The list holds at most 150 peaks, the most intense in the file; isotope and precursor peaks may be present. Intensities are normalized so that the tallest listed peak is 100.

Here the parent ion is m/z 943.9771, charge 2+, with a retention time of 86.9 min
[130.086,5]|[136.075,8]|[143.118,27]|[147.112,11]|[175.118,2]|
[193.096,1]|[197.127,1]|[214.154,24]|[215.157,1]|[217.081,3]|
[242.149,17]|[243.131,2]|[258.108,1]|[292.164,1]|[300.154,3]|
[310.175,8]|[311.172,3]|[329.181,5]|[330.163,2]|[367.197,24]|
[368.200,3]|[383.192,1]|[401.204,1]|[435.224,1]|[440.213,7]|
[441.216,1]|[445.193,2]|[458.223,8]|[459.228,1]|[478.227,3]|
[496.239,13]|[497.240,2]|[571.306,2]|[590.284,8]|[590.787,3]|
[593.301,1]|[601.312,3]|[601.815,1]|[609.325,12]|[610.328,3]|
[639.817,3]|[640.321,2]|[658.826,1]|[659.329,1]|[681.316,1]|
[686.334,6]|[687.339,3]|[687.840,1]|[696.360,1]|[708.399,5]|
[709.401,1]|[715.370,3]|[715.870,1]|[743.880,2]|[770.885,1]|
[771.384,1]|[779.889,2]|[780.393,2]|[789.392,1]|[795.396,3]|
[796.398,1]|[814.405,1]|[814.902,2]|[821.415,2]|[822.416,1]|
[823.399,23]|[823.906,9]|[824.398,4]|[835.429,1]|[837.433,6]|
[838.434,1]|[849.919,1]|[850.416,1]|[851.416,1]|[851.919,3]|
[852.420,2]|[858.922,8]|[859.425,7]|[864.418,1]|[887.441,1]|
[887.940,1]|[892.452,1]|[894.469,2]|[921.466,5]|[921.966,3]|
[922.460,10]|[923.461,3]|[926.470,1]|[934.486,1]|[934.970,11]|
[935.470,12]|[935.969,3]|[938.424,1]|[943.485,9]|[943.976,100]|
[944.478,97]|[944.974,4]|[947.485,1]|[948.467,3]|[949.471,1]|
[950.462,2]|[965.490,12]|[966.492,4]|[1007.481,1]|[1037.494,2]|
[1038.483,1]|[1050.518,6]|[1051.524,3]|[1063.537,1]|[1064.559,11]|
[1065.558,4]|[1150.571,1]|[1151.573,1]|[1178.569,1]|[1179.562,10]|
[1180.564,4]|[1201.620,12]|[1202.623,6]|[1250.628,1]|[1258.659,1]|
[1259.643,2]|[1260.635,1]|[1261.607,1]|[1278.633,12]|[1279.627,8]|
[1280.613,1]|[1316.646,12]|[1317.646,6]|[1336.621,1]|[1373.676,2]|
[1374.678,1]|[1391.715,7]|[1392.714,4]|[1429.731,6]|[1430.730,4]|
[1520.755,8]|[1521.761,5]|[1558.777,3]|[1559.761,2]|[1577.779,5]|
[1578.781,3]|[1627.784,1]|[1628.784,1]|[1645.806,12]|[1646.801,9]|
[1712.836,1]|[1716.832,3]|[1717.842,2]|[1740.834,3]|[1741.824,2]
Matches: {"(+57.02)-LASELDHVQEVLEGYK": 0.65, "other": 0.35}
Precursor neutral mass: 1885.940 Da
Ion assignments: 147.112 is y1 +K; 310.175 is y2 +Y; 367.197 is y3 +G; 496.239 is y4 +E; 609.325 is y5 +L; 837.433 is y7 +EV; 965.490 is y8 +Q; 1064.559 is y9 +V; 1201.620 is y10 +H; 601.312 is y10++; 1316.646 is y11 +D; 658.826 is y11++; 1429.731 is y12 +L; 715.370 is y12++; 1558.777 is y13 +E; 779.889 is y13++; 1645.806 is y14 +S; 1716.832 is y15 +A; 858.922 is y15++; 242.149 is b2 +(+57.02)-LA; 329.181 is b3 +S; 458.223 is b4 +E; 571.306 is b5 +L; 686.334 is b6 +D; 823.399 is b7 +H; 922.460 is b8 +V; 1050.518 is b9 +Q; 1179.562 is b10 +E; 590.284 is b10++; 1278.633 is b11 +V; 639.817 is b11++; 1391.715 is b12 +L; 696.360 is b12++; 1520.755 is b13 +E; 1577.779 is b14 +G; 789.392 is b14++; 1740.834 is b15 +Y; 130.086 is y1-NH3; 292.164 is y2-H2O; 478.227 is y4-H2O; 947.485 is y8-H2O; 948.467 is y8-NH3; 770.885 is y13-H2O++; 1627.784 is y14-H2O; 814.405 is y14-H2O++; 849.919 is y15-H2O++; 850.416 is y15-NH3++; 311.172 is b3-H2O; 440.213 is b4-H2O; 1261.607 is b11-NH3; 1559.761 is b14-H2O; 143.118 is a1; 214.154 is a2; 795.396 is a7; 894.469 is a8; 1151.573 is a10; 1250.628 is a11; 1712.836 is a15; 934.970 is p-H2O++; 943.976 is p++; 217.081 is internal-SE; 243.131 is internal-EL; 258.108 is internal-QE; 300.154 is internal-LEG; 330.163 is internal-SEL; 401.204 is internal-ASEL; 445.193 is internal-SELD; 136.075 is imm(Y); 215.157 is a2 isotope; 368.200 is y3 isotope; 441.216 is b4-H2O isotope; 459.228 is b4 isotope; 497.240 is y4 isotope; 590.787 is b10++ isotope; 601.815 is y10++ isotope; 610.328 is y5 isotope; 640.321 is b11++ isotope; 659.329 is y11++ isotope; 687.339 is b6 isotope; 715.870 is y12++ isotope; 771.384 is y13-H2O++ isotope; 780.393 is y13++ isotope; 796.398 is a7 isotope; 814.902 is y14-H2O++ isotope; 824.398 is b7 isotope; 838.434 is y7 isotope; 859.425 is y15++ isotope; 923.461 is b8 isotope; 935.470 is p-H2O++ isotope; 935.969 is p-H2O++ 2nd isotope; 944.478 is p++ isotope; 944.974 is p++ 2nd isotope; 949.471 is y8-NH3 isotope; 966.492 is y8 isotope; 1051.524 is b9 isotope; 1065.558 is y9 isotope; 1180.564 is b10 isotope; 1202.623 is y10 isotope; 1279.627 is b11 isotope; 1317.646 is y11 isotope; 1392.714 is b12 isotope; 1430.730 is y12 isotope; 1521.761 is b13 isotope; 1578.781 is b14 isotope; 1628.784 is y14-H2O isotope; 1646.801 is y14 isotope; 1717.842 is y15 isotope; 1741.824 is b15 isotope

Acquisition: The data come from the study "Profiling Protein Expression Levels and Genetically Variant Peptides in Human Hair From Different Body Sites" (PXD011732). Sample from Homo sapiens. The protein sample was treated with trypsin for digestion. These are HCD spectra acquired on Q Exactive.